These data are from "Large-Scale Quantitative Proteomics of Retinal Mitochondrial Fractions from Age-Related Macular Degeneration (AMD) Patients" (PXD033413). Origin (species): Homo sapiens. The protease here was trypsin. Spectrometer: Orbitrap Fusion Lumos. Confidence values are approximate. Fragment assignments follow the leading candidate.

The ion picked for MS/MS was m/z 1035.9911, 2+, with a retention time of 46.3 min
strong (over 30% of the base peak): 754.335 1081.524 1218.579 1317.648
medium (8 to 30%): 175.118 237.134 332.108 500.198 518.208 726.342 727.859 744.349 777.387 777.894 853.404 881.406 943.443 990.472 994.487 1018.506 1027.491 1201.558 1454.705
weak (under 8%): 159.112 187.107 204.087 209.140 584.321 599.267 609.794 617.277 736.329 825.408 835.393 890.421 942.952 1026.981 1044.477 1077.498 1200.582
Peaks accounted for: 175.118 [y1]; 584.321 [y4]; 744.349 [y5]; 881.406 [y6]; 994.487 [y7]; 1081.524 [y8]; 1218.579 [y9]; 609.794 [y9++]; 1317.648 [y10]; 1454.705 [y11]; 727.859 [y11++]; 777.387 [y12++]; 187.107 [b2]; 518.208 [b5]; 617.277 [b6]; 754.335 [b7]; 853.404 [b8]; 1077.498 [b10]; 1201.558 [y9-NH3]; 890.421 [y14-H2O++]; 500.198 [b5-H2O]; 599.267 [b6-H2O]; 736.329 [b7-H2O]; 835.393 [b8-H2O]; 159.112 [a2]; 726.342 [a7]; 825.408 [a8]; 1026.981 [prec-H2O++]; 209.140 [VH-CO internal]; 237.134 [VH internal]; 332.108 [SED internal]; 777.894 [y12++ M+1]; 1027.491 [prec-H2O++ M+1]
Likeliest peptide: SVSEDVHVHSLHC(+57.02)YFVR
Conf.: 0.99
Other contenders: none
Modified residues: carbamidomethylation on C13
Theoretical neutral mass: 2069.9741 Da
Explained intensity: 90%
Bonds covered: 11 of 16
Species: Homo sapiens
Neutral mass: 2069.968 Da
Residues whose order the peaks leave open: S1-V2, S3-D5, Y14-V16